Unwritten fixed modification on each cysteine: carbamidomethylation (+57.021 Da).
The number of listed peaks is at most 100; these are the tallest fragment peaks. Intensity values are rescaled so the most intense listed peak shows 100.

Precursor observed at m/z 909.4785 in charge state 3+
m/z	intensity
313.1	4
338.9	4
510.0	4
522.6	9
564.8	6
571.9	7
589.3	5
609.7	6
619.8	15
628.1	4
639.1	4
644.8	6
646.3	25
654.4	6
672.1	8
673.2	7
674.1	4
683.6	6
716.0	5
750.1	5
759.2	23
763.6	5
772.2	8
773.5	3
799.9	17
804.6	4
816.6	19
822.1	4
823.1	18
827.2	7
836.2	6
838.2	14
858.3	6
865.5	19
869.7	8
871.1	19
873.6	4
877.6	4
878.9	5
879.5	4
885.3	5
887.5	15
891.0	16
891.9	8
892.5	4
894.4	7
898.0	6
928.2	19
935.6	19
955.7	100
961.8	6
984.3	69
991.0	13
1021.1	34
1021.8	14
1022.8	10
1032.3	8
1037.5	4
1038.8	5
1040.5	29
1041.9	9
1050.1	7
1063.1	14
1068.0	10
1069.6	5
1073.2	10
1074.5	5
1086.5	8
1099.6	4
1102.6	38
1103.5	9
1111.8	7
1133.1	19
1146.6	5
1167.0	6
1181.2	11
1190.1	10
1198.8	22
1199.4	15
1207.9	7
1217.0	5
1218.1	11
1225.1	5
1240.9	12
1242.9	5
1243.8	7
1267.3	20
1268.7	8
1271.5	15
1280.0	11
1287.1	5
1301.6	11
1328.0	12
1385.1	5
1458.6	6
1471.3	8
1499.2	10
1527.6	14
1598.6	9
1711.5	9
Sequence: AGLAPEEVDSVIFGNVLQAGIGQNTAR
Conf.: good, 90%
Bonds covered: 9 of 26; Observed mass: 2725.414 Da; Order taken from the database: A1-A4, P5-S10, V11-I12, F13-V16, L17-Q18, Q23-R27
Peak labels:
313.1	b4
589.3	y5
646.3	y6
773.5	y15^2
799.9	b16^2
816.6	y8
879.5	y17^2
887.5	y9
955.7	b19^2
984.3	b20^2
1021.1	y20-H2O^2
1040.5	a11
1069.6	b22^2
1198.8	y23-H2O^2
1207.9	y23^2

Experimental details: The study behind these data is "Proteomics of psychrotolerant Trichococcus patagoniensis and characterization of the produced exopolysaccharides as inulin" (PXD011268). Sample species: Trichococcus patagoniensis. Sample details: strain: DSM 18806T; material: cells; treatment: growth at 30 °C; extract: French press lysate, in-gel tryptic digest; fraction: gel slice c. Proteolytic enzyme: trypsin. MS2 spectra: CID, acquired on LTQ Orbitrap. MS2 resolution: low (0.5 m/z tolerance).